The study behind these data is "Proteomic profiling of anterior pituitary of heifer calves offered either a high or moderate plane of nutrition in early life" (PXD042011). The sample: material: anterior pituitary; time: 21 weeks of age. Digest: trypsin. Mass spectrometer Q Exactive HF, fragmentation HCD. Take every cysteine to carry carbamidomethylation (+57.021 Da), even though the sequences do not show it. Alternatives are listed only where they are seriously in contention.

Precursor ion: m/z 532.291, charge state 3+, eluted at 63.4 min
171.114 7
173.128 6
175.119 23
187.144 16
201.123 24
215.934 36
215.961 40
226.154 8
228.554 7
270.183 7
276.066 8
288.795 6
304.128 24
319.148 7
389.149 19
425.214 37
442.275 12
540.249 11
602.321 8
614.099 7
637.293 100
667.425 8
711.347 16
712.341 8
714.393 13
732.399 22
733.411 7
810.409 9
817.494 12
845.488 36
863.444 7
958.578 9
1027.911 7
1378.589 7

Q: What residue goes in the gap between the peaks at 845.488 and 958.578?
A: A difference of 113.090 is observed; it matches leucine or isoleucine (L/I), residue mass 113.084.

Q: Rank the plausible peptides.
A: YRLPTTLLPDSYR
Conf.: very strong
Next best: none in contention

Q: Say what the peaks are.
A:
y(1)+	175.119
y(5)++	319.148
y(3)+	425.214
y(4)+	540.249
y(5)+	637.293
b(6)-H2O+	714.393
b(6)+	732.399
a(7)+	817.494
b(7)+	845.488
b(8)+	958.578

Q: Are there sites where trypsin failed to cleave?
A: It contains 1, located after R2.

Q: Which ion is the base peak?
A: The ion observed at m/z 637.293 is y(5)+. It represents the last 5 residues (PDSYR), charge 1+.

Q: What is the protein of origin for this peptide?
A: Aminopeptidase N (ANPEP, P79098), residues 71 to 83.